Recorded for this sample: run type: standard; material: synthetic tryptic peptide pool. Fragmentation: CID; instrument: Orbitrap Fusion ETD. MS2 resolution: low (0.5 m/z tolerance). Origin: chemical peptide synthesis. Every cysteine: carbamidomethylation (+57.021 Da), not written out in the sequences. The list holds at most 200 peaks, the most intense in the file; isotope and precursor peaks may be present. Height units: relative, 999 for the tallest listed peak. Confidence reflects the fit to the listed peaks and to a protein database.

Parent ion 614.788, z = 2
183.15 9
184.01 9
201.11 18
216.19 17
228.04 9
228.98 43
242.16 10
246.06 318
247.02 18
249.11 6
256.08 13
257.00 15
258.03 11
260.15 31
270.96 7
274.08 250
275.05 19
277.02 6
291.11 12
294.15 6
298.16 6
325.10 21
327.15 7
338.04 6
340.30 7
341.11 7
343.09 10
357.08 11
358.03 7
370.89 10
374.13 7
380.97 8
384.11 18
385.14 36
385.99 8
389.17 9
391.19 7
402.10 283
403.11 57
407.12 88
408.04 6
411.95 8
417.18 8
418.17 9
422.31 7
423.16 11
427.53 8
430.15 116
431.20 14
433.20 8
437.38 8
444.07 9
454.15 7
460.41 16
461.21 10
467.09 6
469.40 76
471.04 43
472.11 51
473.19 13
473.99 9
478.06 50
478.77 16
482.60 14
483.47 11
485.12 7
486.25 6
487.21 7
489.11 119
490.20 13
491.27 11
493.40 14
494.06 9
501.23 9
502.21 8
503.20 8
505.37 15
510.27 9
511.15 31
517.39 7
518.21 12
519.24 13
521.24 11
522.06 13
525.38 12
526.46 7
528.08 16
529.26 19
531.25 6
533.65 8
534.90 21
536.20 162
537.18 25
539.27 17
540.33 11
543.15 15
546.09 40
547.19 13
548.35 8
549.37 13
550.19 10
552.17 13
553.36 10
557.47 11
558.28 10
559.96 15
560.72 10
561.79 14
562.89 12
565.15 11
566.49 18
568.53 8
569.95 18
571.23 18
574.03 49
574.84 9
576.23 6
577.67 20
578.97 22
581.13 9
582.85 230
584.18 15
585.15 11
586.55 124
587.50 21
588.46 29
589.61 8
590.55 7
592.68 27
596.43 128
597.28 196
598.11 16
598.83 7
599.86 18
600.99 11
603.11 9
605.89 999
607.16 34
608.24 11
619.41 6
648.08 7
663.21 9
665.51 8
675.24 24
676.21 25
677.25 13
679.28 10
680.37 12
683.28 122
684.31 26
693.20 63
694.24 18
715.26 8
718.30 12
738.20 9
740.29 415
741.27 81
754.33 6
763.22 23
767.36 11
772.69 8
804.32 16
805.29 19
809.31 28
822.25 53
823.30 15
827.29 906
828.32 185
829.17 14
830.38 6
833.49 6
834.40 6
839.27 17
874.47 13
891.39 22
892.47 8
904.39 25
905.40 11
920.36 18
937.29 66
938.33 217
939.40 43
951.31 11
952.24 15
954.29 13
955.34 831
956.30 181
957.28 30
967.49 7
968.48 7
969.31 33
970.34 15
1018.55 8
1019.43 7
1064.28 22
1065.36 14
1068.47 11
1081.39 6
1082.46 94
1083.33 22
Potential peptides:
#1 CLQSGFEM[Oxidation]LK, probability 0.99
Modified residues: oxidation on M8
Molecular formula: C52H85N13O17S2
Share of listed intensity explained: 68%
Bonds covered: 8 of 9
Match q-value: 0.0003
Measured neutral mass: 1227.561 Da
Stretches of unproven order: C1-L2
Identified fragments: 246.06 = a(2), 260.15 = y(2), 274.08 = b(2), 385.14 = b(3)-NH3, 385.99 = b(3)-NH3 iso1, 402.10 = b(3), 403.11 = b(3) iso1, 407.12 = y(3), 408.04 = y(3) iso1, 471.04 = b(4)-H2O, 472.11 = b(4)-NH3, 473.19 = b(4)-NH3 iso1, 489.11 = b(4), 490.20 = b(4) iso1, 536.20 = y(4), 537.18 = y(4) iso1, 546.09 = b(5), 547.19 = b(5) iso1, 605.89 = parent-H2O++, 675.24 = b(6)-H2O, 676.21 = b(6)-NH3, 677.25 = b(6)-NH3 iso1, 683.28 = y(5), 684.31 = y(5) iso1, 693.20 = b(6), 694.24 = b(6) iso1, 740.29 = y(6), 741.27 = y(6) iso1, 809.31 = y(7)-H2O, 822.25 = b(7), 823.30 = b(7) iso1, 827.29 = y(7), 828.32 = y(7) iso1, 937.29 = y(8)-H2O, 938.33 = y(8)-NH3, 939.40 = y(8)-NH3 iso1, 955.34 = y(8), 956.30 = y(8) iso1, 969.31 = b(8), 970.34 = b(8) iso1, 1082.46 = b(9), 1083.33 = b(9) iso1